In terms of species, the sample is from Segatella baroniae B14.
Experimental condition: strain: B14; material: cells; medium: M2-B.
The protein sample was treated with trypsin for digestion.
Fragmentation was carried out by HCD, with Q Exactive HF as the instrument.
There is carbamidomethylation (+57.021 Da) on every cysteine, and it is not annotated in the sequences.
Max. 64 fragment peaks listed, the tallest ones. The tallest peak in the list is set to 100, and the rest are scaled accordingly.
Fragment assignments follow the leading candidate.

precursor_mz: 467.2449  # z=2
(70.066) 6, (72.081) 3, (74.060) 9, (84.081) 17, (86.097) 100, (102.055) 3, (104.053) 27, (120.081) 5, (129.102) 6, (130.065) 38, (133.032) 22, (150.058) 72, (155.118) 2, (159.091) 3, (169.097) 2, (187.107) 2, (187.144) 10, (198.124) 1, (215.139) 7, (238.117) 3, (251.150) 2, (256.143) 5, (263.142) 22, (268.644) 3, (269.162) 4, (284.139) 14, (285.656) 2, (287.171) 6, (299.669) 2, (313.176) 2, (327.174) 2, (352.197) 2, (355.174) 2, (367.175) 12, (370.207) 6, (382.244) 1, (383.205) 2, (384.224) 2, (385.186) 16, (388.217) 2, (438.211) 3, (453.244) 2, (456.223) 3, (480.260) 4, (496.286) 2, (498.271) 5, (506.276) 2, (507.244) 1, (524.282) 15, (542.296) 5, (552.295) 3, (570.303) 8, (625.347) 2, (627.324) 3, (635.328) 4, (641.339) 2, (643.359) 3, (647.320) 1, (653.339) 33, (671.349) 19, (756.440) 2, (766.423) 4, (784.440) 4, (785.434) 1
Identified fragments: 150.058 y1; 263.142 y2; 647.320 y5; 287.171 b3; 384.224 b4; 570.303 b5; 285.656 b5^2; 671.349 b6; 784.440 b7; 198.124 b2-H2O; 269.162 b3-H2O; 552.295 b5-H2O; 653.339 b6-H2O; 327.174 b6-H2O^2; 766.423 b7-H2O; 643.359 a6; 756.440 a7; 169.097 int(AP); 187.144 int(TL-CO); 215.139 int(TL); 256.143 int(PW-CO); 284.139 int(PW); 355.174 int(APW); 367.175 int(PWT-H2O); 385.186 int(PWT); 456.223 int(APWT); 498.271 int(PWTL); 70.066 P immonium; 74.060 T immonium; 84.081 K-NH3 immonium; 86.097 L/I immonium; 104.053 M immonium; 159.091 W immonium
Candidates, best first:
1) KSAPWTLM - near certain, 98%
Mods: none
Chemical formula: C43H68N10O11S
Calculated mass: 932.4790 Da
Bond coverage: 5 of 7
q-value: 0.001
Protein: Exo-1,4-beta glucosidase (PBR_0352, D8DY03)
Position in protein: 232-239
Organism: Segatella baroniae
Measured neutral mass: 932.475 Da